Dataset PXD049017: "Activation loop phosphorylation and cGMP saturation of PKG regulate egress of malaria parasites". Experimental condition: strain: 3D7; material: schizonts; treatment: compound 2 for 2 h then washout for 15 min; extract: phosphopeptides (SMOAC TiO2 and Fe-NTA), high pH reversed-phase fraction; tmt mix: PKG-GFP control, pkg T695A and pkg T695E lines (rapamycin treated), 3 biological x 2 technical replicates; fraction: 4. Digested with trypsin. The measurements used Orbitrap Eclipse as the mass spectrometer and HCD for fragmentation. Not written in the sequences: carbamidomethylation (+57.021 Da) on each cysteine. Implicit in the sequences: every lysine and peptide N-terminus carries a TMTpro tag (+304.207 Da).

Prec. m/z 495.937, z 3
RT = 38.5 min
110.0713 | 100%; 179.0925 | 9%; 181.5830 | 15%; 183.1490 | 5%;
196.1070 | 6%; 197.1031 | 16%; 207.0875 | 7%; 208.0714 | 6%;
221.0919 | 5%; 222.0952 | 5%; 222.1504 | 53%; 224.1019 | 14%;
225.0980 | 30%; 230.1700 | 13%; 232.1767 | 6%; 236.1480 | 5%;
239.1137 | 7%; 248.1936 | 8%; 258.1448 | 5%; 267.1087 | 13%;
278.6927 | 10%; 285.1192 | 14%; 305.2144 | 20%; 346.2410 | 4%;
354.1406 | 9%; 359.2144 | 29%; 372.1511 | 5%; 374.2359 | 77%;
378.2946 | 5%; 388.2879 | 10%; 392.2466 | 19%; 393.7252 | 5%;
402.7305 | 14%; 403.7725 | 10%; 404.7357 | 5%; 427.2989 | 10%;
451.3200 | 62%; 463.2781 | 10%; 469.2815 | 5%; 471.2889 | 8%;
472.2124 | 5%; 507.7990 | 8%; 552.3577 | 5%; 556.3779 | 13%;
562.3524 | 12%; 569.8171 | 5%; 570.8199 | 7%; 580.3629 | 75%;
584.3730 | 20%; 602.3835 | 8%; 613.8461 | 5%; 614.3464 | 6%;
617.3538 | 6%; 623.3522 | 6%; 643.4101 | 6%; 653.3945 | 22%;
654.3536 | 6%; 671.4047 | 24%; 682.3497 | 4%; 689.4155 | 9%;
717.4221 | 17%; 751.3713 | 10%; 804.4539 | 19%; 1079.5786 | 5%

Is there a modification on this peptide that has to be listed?
Yes, list phosphorylation on S1.

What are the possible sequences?
S[Phospho]PLSHEK, probability 99%

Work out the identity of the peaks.
110.0713 imm(H), 580.3629 y2, 451.3200 y1, 225.0980 internal SH, 359.2144 y3^2+, 671.4047 b4-98, 584.3730 b3-98, 305.2144 tag ion, 804.4539 y4, 717.4221 y3, 197.1031 internal SH-28, 402.7305 y4^2+, 267.1087 internal HE, 562.3524 y2-18, 463.2781 precursor-98^3+, 751.3713 b4-18, 354.1406 internal SHE, 471.2889 b2-98, 507.7990 y6^2+, 207.0875 internal SH-18, 239.1137 internal HE-28, 654.3536 a3, 393.7252 y4-18^2+, 472.2124 b1, 404.7357 b5-98^2+, 682.3497 b3